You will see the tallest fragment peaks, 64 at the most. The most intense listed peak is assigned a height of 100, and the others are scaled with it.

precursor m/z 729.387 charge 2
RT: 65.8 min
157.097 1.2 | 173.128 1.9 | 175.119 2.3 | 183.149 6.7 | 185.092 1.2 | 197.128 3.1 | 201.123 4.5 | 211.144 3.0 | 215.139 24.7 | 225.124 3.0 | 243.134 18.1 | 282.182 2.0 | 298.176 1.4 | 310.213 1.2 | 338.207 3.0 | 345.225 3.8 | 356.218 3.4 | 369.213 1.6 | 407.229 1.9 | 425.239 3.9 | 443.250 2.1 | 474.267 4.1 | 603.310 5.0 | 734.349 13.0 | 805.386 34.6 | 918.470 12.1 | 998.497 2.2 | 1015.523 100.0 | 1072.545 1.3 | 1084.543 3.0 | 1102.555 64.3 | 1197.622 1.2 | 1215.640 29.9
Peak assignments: 175.119 y1 +R | 345.225 y3 +GL | 474.267 y4 +E | 603.310 y5 +E | 734.349 y6 +M | 805.386 y7 +A | 918.470 y8 +I | 1015.523 y9 +P | 1102.555 y10 +S | 1215.640 y11 +I | 243.134 b2 +EI | 356.218 b3 +I | 443.250 b4 +S | 998.497 y9-NH3 | 1084.543 y10-H2O | 1197.622 y11-H2O | 225.124 b2-H2O | 338.207 b3-H2O | 425.239 b4-H2O | 215.139 a2 | 157.097 int. SP-CO | 173.128 int. IS-CO | 183.149 int. PI-CO | 185.092 int. SP | 201.123 int. IS | 211.144 int. PI | 282.182 int. PIA | 298.176 int. ISP | 369.213 int. SPIA
Proposed peptide: EIISPIAMEEGLR
Confidence: almost certain
Alternative assignments: n/a
PTMs: none
Chemical formula: C63H108N16O21S
Monoisotopic mass: 1456.7596 Da
Cleavages seen: 10 of 12
Observed mass: 1456.759 Da
Peptide ends: one end was not made by the enzyme
Order not fixed by the main ion series: E1-I2, G11-L12

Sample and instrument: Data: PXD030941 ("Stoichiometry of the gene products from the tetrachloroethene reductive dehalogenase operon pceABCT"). Proteolysis: trypsin. Instrument for these spectra: Orbitrap Exploris 480.